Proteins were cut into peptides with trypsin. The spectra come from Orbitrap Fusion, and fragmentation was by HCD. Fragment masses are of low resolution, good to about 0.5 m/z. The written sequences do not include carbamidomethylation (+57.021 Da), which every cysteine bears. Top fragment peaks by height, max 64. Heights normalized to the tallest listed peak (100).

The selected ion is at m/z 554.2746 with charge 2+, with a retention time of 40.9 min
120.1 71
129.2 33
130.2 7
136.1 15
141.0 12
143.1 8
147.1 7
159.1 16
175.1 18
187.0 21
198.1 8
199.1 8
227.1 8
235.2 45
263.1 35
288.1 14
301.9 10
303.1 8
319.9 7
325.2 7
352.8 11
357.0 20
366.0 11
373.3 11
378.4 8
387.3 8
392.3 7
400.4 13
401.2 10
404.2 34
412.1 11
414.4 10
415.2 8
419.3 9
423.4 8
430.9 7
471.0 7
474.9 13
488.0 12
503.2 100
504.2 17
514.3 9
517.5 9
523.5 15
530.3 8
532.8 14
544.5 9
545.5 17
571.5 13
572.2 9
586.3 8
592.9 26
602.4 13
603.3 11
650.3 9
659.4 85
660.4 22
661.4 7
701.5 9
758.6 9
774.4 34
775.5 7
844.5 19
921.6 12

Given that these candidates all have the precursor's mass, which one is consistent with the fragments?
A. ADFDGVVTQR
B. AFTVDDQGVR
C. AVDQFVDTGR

Candidate A.

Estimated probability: 0.99
Fragment matches: Imm-F = 120.1, a2 = 159.1, y1 = 175.1, b2 = 187.0, y5(2+) = 301.9, y3 = 404.2, y4 = 503.2, y4 isotope = 504.2, precursor-18(2+) = 545.5, y5 = 602.4, y6 = 659.4, y6 isotope = 660.4, y7 = 774.4, y7 isotope = 775.5, y8 = 921.6